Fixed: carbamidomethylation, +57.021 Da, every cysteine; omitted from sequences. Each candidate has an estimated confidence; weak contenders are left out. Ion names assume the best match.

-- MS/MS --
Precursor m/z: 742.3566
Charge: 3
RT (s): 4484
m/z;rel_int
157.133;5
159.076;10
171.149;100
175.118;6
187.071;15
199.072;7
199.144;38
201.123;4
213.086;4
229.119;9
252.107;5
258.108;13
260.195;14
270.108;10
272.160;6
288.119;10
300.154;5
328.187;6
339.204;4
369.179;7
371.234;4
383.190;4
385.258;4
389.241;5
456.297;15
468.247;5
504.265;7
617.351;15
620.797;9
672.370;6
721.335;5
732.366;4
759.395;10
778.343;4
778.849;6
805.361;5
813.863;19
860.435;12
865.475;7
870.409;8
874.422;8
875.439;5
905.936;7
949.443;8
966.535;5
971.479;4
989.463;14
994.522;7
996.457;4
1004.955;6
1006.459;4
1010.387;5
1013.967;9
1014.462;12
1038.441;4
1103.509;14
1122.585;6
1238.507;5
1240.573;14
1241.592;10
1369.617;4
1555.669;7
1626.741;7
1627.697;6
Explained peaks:
m/z 260.195: y2 +LK
m/z 389.241: y3 +E
m/z 504.265: y4 +D
m/z 617.351: y5 +I
m/z 732.366: y6 +D
m/z 860.435: y8 +GA
m/z 989.463: y9 +E
m/z 1103.509: y10 +N
m/z 1240.573: y11 +H
m/z 620.797: y11++
m/z 1369.617: y12 +E
m/z 1555.669: y14 +N[Deamidated]A
m/z 778.343: y14++
m/z 1626.741: y15 +A
m/z 813.863: y15++
m/z 870.409: y16++ +I
m/z 905.936: y17++ +A
m/z 949.443: y18++ +S
m/z 1013.967: y19++ +E
m/z 199.144: b2 +VV
m/z 328.187: b3 +E
m/z 371.234: y3-H2O
m/z 971.479: y9-H2O
m/z 805.361: y15-NH3++
m/z 1004.955: y19-H2O++
m/z 468.247: b5-H2O
m/z 171.149: a2
m/z 159.076: int(SA)
m/z 187.071: int(AN[Deamidated])
m/z 201.123: int(VE-CO)
m/z 229.119: int(VE)
m/z 252.107: int(HN)
m/z 258.108: int(AN[Deamidated]A)
m/z 270.108: int(ESA-H2O)
m/z 272.160: int(SAI)
m/z 288.119: int(ESA)
m/z 300.154: int(IAN[Deamidated])
m/z 778.849: y14++ isotope
m/z 1014.462: y19++ isotope
Call: VVESAIAN[Deamidated]AEHNEGADIDELK, 0.95
PTMs: deamidation on N8
Chemical formula: C93H149N25O38
Calculated monoisotopic mass: 2224.0495 Da
Intensity explained: 75%
Organism: Cupriavidus metallidurans

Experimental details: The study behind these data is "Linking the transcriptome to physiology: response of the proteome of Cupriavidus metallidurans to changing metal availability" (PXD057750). This sample is of Cupriavidus metallidurans CH34 origin. Recorded for this sample: medium: Tris-buffered mineral salt medium with sodium gluconate. Cleaved with trypsin. Recorded with HCD fragmentation (instrument: Orbitrap Exploris 480).